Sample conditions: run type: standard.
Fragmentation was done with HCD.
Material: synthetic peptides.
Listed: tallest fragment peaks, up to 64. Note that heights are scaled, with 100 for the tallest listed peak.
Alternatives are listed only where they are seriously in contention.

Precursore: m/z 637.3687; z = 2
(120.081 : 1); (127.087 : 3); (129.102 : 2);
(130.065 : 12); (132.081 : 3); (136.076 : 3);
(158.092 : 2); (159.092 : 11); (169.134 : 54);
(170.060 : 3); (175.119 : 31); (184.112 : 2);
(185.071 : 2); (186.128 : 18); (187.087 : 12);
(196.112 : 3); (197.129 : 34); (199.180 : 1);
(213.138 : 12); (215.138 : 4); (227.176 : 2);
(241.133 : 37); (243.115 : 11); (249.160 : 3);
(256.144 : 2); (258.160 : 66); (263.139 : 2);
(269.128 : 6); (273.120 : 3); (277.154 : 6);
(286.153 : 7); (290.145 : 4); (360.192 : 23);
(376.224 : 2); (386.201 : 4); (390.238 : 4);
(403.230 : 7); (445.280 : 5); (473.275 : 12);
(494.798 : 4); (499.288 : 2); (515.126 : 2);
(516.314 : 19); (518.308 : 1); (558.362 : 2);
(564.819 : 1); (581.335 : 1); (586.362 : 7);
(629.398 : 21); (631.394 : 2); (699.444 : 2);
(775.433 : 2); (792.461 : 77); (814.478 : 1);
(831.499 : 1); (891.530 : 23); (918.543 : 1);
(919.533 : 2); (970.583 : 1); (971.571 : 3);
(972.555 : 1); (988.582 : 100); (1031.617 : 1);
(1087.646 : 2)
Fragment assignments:
mz,ion
175.119,y1 +R
290.145,y2 +D
403.230,y3 +L
516.314,y4 +L
629.398,y5 +L
792.461,y6 +Y
891.530,y7 +V
988.582,y8 +P
494.798,y8++
1087.646,y9 +V
286.153,b2 +WV
158.092,y1-NH3
273.120,y2-NH3
386.201,y3-NH3
499.288,y4-NH3
775.433,y6-NH3
258.160,a2
169.134,internal-VP-CO
197.129,internal-VP
199.180,internal-LL-CO
227.176,internal-LL
249.160,internal-YL-CO
263.139,internal-VY
277.154,internal-YL
360.192,internal-PVY
376.224,internal-VYL
390.238,internal-YLL
473.275,internal-PVYL
586.362,internal-PVYLL
699.444,internal-PVYLLL
136.076,imm Y
159.092,imm W
Interpretation: WVPVYLLLDR (high, 99%)
PTMs: none
Monoisotopic mass: 1272.7230 Da
Bond coverage: 9 of 9
Precursor neutral mass: 1272.723 Da
Residues whose order the peaks leave open: none